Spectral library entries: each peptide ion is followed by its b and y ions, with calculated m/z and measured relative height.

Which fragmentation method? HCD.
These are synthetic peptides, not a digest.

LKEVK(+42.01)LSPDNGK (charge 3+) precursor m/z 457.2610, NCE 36
- [147.113, 1800] y1
- [204.134, 1800] y2
- [242.186, 1700] b2
- [265.632, 2400] y5^2
- [309.148, 400] y6^2
- [318.177, 4499] y3
- [320.705, 700] b5^2
- [371.229, 2400] b3
- [433.204, 2700] y4
- [470.297, 1600] b4
- [530.257, 9999] y5
- [617.289, 3701] y6
- [640.403, 2700] b5
- [730.373, 1000] y7
- [753.487, 300] b6

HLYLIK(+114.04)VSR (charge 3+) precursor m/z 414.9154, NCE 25
- [175.119, 800] y1
- [181.113, 100] y3^2
- [251.150, 2400] b2
- [262.151, 4199] y2
- [302.182, 2400] y4^2
- [358.724, 1400] y5^2
- [361.219, 9999] y3
- [414.214, 3200] b3
- [415.266, 1400] y6^2
- [441.763, 900] b6^2
- [491.298, 100] b7^2
- [496.798, 200] y7^2
- [527.298, 8798] b4
- [603.357, 6899] y4
- [640.382, 4399] b5
- [716.441, 800] y5
- [829.525, 100] y6
- [882.520, 300] b6

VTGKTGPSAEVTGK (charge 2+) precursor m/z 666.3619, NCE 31
- [147.113, 1463] y1
- [201.123, 2195] b2
- [204.134, 2927] y2
- [305.182, 3901] y3
- [386.240, 2195] b4
- [404.250, 1950] y4
- [464.740, 975] b10^2
- [533.293, 975] y5
- [537.793, 1950] y11^2
- [544.309, 975] b6
- [566.304, 4877] y12^2
- [604.330, 488] y6
- [616.828, 4633] y13^2
- [691.362, 488] y7
- [788.415, 3171] y8
- [845.436, 7074] y9
- [928.473, 3171] b10
- [946.484, 9999] y10
- [1027.542, 732] b11
- [1131.600, 2195] y12
- [1185.611, 488] b13

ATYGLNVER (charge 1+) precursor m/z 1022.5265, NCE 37
- [173.092, 800] b2
- [175.119, 9999] y1
- [304.162, 1200] y2
- [393.177, 5400] b4
- [403.230, 900] y3
- [506.261, 900] b5
- [517.273, 900] y4
- [620.304, 1000] b6
- [687.378, 800] y6
- [850.442, 600] y7

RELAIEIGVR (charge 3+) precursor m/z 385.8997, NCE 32
- [175.119, 2500] y1
- [222.650, 200] y4^2
- [274.187, 400] y2
- [286.151, 700] b2
- [331.209, 6699] y3
- [399.235, 2099] b3
- [444.293, 5698] y4
- [470.272, 9999] b4
- [573.336, 4099] y5
- [583.356, 3100] b5
- [686.420, 400] y6
- [712.399, 2400] b6

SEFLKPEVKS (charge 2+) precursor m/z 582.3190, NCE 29
- [217.082, 9999] b2
- [234.145, 3899] y2
- [333.213, 3000] y3
- [364.150, 8398] b3
- [474.282, 5200] y8^2
- [477.234, 2700] b4
- [538.803, 2099] y9^2
- [559.309, 6298] y5
- [687.404, 5297] y6
- [800.488, 2700] y7
- [831.425, 4299] b7
- [930.493, 7499] b8
- [947.556, 5800] y8

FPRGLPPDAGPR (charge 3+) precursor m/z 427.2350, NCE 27
- [175.119, 300] y1
- [245.128, 300] b2
- [272.172, 2600] y2
- [286.171, 500] b5^2
- [306.659, 1100] y6^2
- [329.193, 1300] y3
- [334.698, 3601] b6^2
- [355.185, 4799] y7^2
- [400.230, 5497] y4
- [401.230, 1000] b3
- [440.737, 500] b8^2
- [458.251, 400] b4
- [476.256, 200] b9^2
- [515.257, 3798] y5
- [518.288, 100] y10^2
- [566.815, 1100] y11^2
- [571.335, 9999] b5
- [612.310, 8700] y6
- [668.388, 400] b6
- [709.363, 500] y7
- [880.468, 400] b8